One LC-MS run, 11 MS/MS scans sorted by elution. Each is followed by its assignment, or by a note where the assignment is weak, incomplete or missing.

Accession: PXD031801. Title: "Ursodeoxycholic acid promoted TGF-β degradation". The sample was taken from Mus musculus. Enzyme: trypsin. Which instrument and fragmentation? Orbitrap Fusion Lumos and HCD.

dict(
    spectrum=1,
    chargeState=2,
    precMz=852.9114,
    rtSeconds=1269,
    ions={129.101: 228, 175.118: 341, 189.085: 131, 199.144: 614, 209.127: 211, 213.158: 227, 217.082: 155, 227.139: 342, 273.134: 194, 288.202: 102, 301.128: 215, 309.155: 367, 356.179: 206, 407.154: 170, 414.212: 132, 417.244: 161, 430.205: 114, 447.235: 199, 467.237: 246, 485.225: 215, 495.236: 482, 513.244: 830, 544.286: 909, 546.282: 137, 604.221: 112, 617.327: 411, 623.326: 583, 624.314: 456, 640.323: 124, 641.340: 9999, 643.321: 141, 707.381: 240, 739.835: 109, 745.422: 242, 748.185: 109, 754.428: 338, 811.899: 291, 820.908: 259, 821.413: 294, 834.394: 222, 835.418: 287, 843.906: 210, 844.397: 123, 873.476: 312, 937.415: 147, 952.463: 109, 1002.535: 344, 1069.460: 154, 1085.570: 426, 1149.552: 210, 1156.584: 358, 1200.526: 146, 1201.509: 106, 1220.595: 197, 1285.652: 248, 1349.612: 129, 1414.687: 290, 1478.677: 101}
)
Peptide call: unknown

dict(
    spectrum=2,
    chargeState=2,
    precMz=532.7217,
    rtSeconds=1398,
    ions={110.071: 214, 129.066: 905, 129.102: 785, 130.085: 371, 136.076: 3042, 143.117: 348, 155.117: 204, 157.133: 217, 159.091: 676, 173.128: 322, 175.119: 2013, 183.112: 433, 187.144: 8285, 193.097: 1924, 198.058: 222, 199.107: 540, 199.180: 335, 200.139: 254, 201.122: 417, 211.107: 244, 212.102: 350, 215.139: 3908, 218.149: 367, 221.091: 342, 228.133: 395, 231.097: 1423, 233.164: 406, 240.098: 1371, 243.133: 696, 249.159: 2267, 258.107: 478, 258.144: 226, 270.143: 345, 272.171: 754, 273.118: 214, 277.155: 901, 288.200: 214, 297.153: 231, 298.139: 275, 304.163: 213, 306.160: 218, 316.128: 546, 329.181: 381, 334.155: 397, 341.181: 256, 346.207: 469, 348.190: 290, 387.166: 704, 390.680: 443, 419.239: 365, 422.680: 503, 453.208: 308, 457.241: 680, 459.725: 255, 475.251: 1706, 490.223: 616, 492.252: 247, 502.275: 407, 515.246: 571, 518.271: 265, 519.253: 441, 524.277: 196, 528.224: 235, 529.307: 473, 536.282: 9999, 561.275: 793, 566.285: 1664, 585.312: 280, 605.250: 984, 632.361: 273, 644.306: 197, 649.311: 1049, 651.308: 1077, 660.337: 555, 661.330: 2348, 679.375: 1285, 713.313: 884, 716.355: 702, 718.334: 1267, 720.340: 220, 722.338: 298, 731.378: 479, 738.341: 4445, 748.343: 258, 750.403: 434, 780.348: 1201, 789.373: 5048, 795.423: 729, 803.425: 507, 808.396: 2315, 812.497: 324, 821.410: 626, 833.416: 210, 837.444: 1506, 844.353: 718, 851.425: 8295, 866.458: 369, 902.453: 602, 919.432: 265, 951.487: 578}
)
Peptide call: GYMM(ox)M(ox)FPR (prob. 90%)
Molecular formula: C46H69N11O12S3
Precursor mass error: -0.1 ppm
Peak labels:
136.08: imm Y
175.12: y1
193.10: a2
221.09: b2
272.17: y2
390.68: y6-CH4SO^2
419.24: y3
422.68: y6^2
502.28: y4-CH4SO
566.29: y4
649.31: y5-CH4SO
713.31: y5
780.35: y6-CH4SO
844.35: y6
Probable second peptide in the scan: TLLSDPTYR (2+), giving b2 215.14, y4 536.28, y5 651.31, y6 738.34, y7 851.43

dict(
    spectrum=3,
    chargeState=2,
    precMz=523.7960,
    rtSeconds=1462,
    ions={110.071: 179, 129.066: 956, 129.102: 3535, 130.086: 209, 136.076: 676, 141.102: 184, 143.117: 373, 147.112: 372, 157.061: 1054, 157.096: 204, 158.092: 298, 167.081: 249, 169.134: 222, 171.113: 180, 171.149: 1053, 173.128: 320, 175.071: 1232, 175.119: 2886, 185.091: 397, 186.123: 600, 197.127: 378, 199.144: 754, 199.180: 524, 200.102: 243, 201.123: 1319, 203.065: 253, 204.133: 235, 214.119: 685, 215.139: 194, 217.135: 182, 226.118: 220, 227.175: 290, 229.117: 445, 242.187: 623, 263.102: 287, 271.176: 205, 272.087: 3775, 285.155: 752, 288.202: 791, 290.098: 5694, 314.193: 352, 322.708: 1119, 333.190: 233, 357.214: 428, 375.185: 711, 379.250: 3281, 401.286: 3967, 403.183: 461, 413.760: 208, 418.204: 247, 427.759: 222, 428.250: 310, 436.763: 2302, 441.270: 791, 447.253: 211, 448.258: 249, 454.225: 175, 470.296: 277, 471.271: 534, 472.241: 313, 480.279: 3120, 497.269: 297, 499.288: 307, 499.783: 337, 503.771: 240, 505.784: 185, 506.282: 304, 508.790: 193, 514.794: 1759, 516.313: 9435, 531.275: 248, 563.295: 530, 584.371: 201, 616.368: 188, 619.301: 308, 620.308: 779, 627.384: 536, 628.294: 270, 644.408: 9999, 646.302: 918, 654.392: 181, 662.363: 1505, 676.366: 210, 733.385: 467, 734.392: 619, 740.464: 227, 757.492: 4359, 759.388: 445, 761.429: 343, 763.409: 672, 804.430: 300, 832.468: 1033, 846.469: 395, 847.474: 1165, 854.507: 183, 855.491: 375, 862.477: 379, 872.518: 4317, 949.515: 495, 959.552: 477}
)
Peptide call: ELQTSSLLR (prob. 55%); or SLLGQNVSTK (prob. 15%)
Another sequence also explains some of the peaks.
Peak labels under the best match:
158.09: y1-NH3
175.12: y1
215.14: a2
271.18: y2-NH3
288.20: y2
401.29: y3
454.23: b4-H2O
472.24: b4
514.79: p-H2O^2
628.29: b6-H2O
646.30: b6
759.39: b7

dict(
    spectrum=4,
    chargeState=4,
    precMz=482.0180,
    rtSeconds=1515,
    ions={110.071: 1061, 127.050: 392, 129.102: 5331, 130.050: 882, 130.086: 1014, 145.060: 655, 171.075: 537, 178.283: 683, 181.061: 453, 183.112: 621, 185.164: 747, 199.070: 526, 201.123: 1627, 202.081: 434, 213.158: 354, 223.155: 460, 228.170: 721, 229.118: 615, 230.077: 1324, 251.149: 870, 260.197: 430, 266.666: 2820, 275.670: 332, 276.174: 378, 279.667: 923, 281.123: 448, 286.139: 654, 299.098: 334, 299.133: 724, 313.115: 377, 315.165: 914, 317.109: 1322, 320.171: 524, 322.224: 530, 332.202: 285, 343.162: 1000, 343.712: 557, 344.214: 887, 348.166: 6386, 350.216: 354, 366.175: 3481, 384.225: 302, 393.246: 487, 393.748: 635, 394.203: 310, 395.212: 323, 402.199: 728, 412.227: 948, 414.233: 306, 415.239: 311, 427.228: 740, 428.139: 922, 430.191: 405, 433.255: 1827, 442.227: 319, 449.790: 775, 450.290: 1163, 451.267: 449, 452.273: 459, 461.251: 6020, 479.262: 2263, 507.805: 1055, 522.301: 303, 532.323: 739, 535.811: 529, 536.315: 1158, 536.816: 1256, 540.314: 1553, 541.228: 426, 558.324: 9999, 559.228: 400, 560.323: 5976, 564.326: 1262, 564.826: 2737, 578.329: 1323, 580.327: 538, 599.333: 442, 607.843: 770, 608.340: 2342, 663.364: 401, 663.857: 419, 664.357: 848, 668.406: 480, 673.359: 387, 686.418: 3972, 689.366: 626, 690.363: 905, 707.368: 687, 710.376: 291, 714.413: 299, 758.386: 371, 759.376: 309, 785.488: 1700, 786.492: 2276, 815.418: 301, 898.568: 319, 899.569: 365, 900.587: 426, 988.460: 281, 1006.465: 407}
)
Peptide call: (ac)-EVQLQESGGGLVKPGGSLK (prob. 90%)
Molecular formula: C83H141N23O29
Precursor mass error: +8.5 ppm
Peak labels:
129.10: y1-H2O
130.09: y1-NH3
260.20: y2
279.67: y6^2
343.71: y7^2
393.25: y8^2
449.79: y9^2
540.31: y6-H2O
558.32: y6
668.41: y7-H2O
686.42: y7
785.49: y8
898.57: y9
899.57: y9 iso1

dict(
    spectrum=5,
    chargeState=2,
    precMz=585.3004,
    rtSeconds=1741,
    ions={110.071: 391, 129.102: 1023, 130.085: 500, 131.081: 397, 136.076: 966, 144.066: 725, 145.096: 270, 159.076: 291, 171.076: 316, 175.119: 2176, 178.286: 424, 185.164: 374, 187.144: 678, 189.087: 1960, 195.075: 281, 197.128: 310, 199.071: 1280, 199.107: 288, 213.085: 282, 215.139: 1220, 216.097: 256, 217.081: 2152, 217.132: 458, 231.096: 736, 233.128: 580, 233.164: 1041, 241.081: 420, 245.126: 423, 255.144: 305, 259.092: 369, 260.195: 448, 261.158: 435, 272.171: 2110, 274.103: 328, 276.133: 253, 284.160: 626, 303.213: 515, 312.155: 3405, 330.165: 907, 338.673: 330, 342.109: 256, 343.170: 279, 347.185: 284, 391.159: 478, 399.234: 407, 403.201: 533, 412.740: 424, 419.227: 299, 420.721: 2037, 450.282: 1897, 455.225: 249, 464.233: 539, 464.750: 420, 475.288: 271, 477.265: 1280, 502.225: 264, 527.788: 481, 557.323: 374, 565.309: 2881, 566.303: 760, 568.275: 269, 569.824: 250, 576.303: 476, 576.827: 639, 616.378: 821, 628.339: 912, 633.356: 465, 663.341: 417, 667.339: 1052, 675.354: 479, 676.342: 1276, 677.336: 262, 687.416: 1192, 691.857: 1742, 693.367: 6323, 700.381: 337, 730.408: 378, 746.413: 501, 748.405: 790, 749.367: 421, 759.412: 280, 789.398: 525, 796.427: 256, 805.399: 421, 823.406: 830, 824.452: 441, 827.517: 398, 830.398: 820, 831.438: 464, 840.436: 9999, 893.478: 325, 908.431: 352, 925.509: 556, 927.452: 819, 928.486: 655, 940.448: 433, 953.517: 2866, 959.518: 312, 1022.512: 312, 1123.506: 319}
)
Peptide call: DTLFQDFKR (prob. 99%)
Molecular formula: C53H80N14O16
Precursor mass error: -1.2 ppm
Peak labels:
175.12: y1
187.14: internal TL-CO
189.09: a2
197.13: internal TL-H2O
199.07: b2-H2O
215.14: internal TL
217.08: b2
233.16: internal LF-CO
261.16: internal LF
276.13: internal FQ
303.21: y2
312.16: b3-H2O
330.17: b3
338.67: y5-NH3^2
347.19: y5^2
391.16: internal FQD
420.72: y6^2
450.28: y3
477.27: y7^2
527.79: y8^2
565.31: y4
675.35: y5-H2O
676.34: y5-NH3
693.37: y5
823.41: y6-NH3
840.44: y6
953.52: y7

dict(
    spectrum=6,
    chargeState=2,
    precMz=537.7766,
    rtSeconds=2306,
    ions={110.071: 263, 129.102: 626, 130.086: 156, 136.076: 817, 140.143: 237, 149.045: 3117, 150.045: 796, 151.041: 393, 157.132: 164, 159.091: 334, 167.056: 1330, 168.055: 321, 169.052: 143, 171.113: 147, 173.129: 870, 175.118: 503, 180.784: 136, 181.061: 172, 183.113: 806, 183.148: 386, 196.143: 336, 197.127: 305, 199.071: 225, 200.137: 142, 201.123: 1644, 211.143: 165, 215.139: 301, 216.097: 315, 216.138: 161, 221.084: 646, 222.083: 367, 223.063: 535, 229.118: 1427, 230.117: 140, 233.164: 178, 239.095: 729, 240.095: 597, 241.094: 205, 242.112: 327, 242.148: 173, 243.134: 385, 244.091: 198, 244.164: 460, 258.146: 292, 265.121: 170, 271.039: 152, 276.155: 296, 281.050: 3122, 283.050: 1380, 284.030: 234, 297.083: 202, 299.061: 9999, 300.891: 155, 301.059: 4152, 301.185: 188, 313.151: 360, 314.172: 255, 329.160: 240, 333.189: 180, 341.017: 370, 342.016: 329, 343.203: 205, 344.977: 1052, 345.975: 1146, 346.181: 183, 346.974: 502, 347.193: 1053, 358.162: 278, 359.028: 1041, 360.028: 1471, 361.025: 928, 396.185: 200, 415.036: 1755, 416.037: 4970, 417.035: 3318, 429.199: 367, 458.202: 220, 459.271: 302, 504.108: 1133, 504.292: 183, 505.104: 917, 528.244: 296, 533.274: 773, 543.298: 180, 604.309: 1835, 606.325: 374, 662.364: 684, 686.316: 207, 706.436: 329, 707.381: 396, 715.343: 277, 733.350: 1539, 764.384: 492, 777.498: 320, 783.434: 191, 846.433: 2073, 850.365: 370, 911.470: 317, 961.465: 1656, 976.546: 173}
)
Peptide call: LDLEAWAEK (prob. 99%)
Molecular formula: C49H75N11O16
Precursor mass error: -0.6 ppm
Peak labels:
129.10: y1-H2O
130.09: y1-NH3
159.09: imm W
201.12: a2
229.12: b2
258.15: y2-H2O
276.16: y2
347.19: y3
533.27: y4
604.31: y5
715.34: y6-H2O
733.35: y6
846.43: y7
961.47: y8

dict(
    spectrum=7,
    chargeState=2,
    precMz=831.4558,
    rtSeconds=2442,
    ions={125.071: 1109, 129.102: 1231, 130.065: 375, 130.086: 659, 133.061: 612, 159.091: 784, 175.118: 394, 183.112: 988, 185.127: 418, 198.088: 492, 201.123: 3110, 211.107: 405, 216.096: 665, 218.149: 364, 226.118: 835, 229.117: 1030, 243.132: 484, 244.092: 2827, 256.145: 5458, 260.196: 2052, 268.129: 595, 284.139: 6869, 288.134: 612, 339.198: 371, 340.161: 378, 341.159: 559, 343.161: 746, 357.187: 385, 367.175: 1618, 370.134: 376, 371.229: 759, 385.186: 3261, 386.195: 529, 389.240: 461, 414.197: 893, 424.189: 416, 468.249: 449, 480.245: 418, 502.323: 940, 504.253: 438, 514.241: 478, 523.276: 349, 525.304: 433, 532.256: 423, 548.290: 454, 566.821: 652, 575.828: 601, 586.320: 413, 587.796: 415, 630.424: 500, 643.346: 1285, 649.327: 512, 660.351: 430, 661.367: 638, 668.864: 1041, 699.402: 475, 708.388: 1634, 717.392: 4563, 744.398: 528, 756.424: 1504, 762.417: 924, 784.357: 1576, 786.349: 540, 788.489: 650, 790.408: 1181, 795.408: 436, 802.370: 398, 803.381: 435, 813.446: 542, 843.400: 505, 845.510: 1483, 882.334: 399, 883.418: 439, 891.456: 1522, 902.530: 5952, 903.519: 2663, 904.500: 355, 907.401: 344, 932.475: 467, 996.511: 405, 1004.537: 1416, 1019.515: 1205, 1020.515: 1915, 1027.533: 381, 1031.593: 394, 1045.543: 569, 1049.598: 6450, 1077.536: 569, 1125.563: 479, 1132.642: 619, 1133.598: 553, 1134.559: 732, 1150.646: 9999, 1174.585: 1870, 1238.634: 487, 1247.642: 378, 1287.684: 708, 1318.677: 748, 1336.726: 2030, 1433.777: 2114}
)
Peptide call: EVPWTFGGGTKLEIK (prob. 90%)
Molecular formula: C78H120N18O22
Precursor mass error: +8.8 ppm
Peak labels:
129.10: y1-H2O
130.09: y1-NH3
159.09: imm W
198.09: internal GGT-H2O
201.12: a2
211.11: b2-H2O
216.10: internal GGT
229.12: b2
243.13: internal LE
256.15: internal PW-CO
260.20: y2
284.14: internal PW
288.13: internal WT
367.18: internal PWT-H2O
371.23: y3-H2O
385.19: internal PWT
389.24: y3
502.32: y4
525.30: y10^2
532.26: internal PWTF
566.82: y11-H2O^2
575.83: y11^2
630.42: y5
660.35: y12-NH3^2
668.86: y12^2
708.39: y13-H2O^2
717.39: y13^2
788.49: y7
845.51: y8
902.53: y9
1031.59: y10-H2O
1049.60: y10
1132.64: y11-H2O
1150.65: y11
1336.73: y12
1433.78: y13

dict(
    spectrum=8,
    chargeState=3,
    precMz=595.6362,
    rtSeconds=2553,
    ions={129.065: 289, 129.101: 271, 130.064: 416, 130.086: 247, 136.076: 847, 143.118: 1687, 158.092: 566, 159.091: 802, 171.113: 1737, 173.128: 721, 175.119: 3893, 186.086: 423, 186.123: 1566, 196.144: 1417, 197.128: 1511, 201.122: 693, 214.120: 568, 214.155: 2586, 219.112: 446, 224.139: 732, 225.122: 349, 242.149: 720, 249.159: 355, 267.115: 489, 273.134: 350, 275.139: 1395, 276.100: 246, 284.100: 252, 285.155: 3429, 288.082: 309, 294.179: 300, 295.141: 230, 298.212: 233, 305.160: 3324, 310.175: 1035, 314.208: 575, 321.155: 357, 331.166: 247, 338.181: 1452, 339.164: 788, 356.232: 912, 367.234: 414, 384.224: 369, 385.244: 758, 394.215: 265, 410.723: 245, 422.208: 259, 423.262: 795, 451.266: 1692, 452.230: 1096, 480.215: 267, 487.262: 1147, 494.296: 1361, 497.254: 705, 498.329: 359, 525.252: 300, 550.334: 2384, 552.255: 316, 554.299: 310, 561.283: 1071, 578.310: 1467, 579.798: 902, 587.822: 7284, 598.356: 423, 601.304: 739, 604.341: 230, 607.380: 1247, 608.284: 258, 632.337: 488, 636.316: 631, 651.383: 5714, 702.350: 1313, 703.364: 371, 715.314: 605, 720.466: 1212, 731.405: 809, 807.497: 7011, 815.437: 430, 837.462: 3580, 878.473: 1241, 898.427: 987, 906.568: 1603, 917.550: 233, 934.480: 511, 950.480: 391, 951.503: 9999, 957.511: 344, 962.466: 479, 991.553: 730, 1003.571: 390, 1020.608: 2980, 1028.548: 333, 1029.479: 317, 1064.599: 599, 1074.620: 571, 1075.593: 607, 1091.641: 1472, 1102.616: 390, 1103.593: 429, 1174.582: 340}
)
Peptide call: YIM(ox)QYIAAITNPSQR (prob. 90%)
Molecular formula: C79H125N21O24S
Precursor mass error: -3.3 ppm
Peak labels:
136.08: imm Y
158.09: y1-NH3
175.12: y1
249.16: a2
487.26: y4
552.26: b4
601.30: y5
702.35: y6
715.31: b5
815.44: y7
957.51: y9
Probable second peptide in the scan: VANVSLLALYK (2+), giving b2 171.11, b3 285.16, y2 310.18, b4 384.22, y3 423.26, y4 494.30, y5 607.38, y6 720.47, y7 807.50, y8 906.57, y9 1020.61, y10 1091.64

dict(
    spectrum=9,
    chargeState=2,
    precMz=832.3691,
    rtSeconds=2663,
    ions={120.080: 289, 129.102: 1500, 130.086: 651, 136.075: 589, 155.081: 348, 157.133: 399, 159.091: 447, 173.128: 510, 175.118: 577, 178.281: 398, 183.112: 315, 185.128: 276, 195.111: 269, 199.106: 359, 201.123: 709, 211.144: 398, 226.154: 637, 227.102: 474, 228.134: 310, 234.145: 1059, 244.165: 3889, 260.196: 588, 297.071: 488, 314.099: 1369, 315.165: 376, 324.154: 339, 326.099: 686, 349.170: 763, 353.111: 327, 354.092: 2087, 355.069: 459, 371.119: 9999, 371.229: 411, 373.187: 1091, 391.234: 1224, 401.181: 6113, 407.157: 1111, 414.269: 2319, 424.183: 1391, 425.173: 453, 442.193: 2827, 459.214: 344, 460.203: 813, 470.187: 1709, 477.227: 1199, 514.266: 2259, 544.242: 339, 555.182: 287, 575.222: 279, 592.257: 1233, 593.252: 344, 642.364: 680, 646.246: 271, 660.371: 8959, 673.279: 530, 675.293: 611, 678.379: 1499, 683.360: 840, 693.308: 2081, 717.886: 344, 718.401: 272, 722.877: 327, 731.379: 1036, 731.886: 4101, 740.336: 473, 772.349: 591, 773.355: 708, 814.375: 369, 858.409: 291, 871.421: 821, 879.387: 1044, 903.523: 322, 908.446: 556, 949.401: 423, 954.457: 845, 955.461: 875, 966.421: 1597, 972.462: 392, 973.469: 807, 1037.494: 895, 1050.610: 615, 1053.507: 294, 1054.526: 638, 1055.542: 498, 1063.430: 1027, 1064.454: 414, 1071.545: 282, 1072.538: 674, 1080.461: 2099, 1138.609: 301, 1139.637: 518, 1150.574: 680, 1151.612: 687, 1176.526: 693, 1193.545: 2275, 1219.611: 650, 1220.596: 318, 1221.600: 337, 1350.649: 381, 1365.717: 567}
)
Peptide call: not identified

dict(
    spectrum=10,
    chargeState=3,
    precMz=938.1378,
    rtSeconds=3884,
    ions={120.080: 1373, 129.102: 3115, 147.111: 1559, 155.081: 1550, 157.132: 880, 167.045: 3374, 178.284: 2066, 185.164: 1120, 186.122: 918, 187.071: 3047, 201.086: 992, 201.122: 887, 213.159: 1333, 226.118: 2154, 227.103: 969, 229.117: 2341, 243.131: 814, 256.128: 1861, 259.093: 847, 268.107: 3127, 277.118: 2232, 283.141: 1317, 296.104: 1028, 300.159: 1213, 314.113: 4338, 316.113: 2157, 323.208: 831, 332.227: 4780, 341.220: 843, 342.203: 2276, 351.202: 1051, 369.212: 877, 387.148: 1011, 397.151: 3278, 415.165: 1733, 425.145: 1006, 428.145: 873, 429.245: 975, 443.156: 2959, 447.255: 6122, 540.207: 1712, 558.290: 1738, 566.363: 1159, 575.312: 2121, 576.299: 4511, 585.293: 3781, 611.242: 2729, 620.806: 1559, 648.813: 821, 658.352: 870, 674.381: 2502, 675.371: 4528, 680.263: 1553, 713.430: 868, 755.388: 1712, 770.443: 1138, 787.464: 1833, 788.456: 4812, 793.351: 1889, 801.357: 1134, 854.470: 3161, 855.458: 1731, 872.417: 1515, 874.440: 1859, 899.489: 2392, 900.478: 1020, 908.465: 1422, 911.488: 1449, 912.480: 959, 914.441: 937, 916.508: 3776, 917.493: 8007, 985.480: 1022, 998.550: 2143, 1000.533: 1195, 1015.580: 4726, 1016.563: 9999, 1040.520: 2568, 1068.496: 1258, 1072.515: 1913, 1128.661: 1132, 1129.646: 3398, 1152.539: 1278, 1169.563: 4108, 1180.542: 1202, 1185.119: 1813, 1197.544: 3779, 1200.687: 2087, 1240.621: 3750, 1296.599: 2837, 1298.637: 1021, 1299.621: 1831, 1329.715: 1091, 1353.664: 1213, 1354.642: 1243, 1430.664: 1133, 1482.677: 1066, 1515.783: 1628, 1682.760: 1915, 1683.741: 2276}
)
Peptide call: none found

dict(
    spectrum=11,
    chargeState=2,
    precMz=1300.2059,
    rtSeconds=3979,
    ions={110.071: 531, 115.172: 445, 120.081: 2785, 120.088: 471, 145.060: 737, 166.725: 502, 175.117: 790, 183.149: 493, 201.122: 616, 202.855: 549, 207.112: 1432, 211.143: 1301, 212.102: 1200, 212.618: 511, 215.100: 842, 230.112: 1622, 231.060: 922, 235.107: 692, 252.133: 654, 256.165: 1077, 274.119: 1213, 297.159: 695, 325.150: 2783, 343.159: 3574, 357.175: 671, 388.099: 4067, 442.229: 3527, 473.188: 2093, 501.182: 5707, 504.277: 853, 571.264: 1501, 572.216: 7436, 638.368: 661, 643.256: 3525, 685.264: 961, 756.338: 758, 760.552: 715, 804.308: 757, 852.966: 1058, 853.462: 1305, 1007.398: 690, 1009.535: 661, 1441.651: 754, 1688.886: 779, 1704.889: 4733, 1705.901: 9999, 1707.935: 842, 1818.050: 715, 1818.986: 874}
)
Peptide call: no peptide assigned